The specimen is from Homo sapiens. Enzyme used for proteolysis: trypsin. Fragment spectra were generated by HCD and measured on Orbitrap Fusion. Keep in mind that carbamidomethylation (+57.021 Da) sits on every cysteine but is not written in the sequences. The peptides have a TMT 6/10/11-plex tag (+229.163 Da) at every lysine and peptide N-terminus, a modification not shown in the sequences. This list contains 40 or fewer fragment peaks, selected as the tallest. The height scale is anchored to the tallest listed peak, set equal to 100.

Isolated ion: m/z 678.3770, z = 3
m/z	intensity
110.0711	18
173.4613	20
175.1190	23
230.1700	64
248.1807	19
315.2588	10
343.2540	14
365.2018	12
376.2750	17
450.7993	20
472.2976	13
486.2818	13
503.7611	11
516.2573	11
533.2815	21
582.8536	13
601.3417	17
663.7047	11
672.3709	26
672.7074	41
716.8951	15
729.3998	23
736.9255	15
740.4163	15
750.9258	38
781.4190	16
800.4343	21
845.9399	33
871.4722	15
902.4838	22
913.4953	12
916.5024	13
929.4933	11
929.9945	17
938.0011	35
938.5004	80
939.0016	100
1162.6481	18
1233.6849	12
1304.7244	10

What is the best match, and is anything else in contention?
LEEQAASANKPNFR (almost certain, 99%)

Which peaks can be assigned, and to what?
[(175.12, "y1"), (533.28, "y4"), (1162.65, "y8"), (1233.68, "y9"), (1304.72, "y10"), (716.90, "y11++"), (781.42, "y12++"), (845.94, "y13++"), (343.25, "b1"), (472.30, "b2"), (601.34, "b3"), (729.40, "b4"), (800.43, "b5"), (871.47, "b6"), (750.93, "b10++"), (929.99, "b13++"), (516.26, "y4-NH3"), (315.26, "a1"), (672.37, "parent-H2O+++"), (672.71, "parent-NH3+++"), (230.17, "cleaved tag")]